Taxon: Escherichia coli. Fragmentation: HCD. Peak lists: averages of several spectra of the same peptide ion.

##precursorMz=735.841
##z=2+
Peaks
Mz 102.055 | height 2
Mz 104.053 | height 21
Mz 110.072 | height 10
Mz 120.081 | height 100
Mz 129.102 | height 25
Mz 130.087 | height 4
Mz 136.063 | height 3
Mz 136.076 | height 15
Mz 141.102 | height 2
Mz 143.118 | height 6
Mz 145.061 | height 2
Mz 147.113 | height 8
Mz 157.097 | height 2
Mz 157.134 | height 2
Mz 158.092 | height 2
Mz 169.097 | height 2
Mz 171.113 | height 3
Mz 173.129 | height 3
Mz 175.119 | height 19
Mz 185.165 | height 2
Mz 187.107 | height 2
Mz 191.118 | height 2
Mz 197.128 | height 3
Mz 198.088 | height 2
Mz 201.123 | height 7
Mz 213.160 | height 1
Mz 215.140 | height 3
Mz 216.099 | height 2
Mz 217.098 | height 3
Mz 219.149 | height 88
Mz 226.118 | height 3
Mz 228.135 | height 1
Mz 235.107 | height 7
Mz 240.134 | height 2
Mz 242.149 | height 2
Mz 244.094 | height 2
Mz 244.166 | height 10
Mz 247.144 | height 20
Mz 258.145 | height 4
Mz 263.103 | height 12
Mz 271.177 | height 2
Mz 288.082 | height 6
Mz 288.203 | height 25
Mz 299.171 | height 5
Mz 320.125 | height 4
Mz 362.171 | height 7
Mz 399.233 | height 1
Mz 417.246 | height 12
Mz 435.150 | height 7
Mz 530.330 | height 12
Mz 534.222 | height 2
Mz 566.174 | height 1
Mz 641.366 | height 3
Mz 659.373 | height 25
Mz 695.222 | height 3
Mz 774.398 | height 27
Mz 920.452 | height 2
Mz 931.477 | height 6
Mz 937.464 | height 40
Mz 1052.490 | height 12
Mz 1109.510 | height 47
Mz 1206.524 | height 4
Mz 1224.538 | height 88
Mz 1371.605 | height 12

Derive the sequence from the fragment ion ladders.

The precursor is at m/z 735.841, its charge is 2+, and its neutral mass is 1469.667 Da.

y-ion ladder, read starting at the C-terminus, from H2O plus a proton (19.018):
y1 175.119: +156.101 = R
y2 288.203: +113.084 = L/I
y3 417.246: +129.043 = E
y4 530.330: +113.084 = L/I
y5 659.373: +129.043 = E
y6 774.398: +115.025 = D
y7 937.464: +163.066 = Y
y8 1052.490: +115.026 = D
y9 1109.510: +57.020 = G
y10 1224.538: +115.028 = D
y11 1371.605: +147.067 = F
Last y ion to MH+: 99.07 = V

b-ion series, N-terminus onward, starting at 1.007 (a proton):
b2 247.144: +246.137 = possibly F + V (order not shown)
b3 362.171: +115.027 = D
b5 534.222: +172.051 = possibly D + G (order not shown)

So the match is VFDGDYDEIEIR, and its mass works out to 1469.667 Da. Telling L from I takes more than these masses.

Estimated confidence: high
Labelled peaks: imm(E) at 102.06 | imm(F) at 120.08 | imm(Y) at 136.08 | y1-NH3 at 158.09 | y1 at 175.12 | a2 at 219.15 | int. FD-CO at 235.11 | b2 at 247.14 | int. FD at 263.10 | y2-NH3 at 271.18 | int. DGD at 288.08 | y2 at 288.20 | int. FDG at 320.13 | b3 at 362.17 | y3-H2O at 399.23 | y3 at 417.25 | int. FDGD at 435.15 | y4 at 530.33 | b5 at 534.22 | y5-H2O at 641.37 | y5 at 659.37 | y6 at 774.40 | y7 at 937.46 | y8 at 1052.49 | y9 at 1109.51 | y10-H2O at 1206.52 | y10 at 1224.54 | y11 at 1371.61